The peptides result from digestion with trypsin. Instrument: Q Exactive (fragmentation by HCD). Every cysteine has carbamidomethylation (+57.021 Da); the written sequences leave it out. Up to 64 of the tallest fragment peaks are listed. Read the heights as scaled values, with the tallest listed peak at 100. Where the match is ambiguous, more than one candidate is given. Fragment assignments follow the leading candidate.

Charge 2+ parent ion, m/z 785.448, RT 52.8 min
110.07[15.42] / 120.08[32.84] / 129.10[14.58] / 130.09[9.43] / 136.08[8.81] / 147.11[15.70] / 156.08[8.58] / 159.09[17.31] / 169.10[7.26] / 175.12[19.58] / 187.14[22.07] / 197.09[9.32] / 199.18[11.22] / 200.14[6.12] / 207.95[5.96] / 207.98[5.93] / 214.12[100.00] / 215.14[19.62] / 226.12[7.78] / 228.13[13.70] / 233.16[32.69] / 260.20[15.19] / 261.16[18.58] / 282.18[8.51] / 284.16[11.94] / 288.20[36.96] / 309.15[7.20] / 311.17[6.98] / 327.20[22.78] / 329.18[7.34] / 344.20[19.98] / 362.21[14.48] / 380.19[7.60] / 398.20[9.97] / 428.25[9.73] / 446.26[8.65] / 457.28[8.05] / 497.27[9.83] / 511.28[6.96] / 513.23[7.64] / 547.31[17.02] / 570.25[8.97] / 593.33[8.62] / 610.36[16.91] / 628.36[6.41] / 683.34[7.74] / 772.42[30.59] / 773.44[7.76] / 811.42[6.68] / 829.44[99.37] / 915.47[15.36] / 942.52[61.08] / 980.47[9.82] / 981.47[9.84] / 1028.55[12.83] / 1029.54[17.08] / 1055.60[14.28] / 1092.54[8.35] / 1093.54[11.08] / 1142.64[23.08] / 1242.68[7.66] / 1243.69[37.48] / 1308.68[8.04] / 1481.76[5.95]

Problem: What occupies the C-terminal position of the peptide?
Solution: K, that is, lysine.

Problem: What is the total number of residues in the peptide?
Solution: It has 15 residues.

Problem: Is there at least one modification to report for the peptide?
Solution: No modifications to list.

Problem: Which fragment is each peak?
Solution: 129.10 y(1)-H2O | 130.09 y(1)-NH3 | 147.11 y(1) | 187.14 int. IT-CO | 197.09 b(2)-NH3 | 200.14 int. NI-CO | 214.12 b(2) | 215.14 int. IT | 226.12 int. PQ | 228.13 int. NI | 260.20 y(2) | 311.17 int. NIT-H2O | 327.20 b(3) | 329.18 int. NIT | 398.20 int. PQTA | 428.25 b(4) | 446.26 y(4) | 497.27 b(5)-H2O | 513.23 int. PQTAD | 547.31 y(5) | 610.36 b(6)-H2O | 628.36 b(6) | 772.42 y(7) | 811.42 y(8)-H2O | 829.44 y(8) | 942.52 y(9) | 1055.60 y(10) | 1142.64 y(11) | 1243.69 y(12)

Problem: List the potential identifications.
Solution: VNITSILGPQTADLK [almost certain, 99%]

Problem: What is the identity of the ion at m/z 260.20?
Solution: Ion: y(2). m/z: 260.20. Corresponds to the last 2 residues (LK), charge 1+.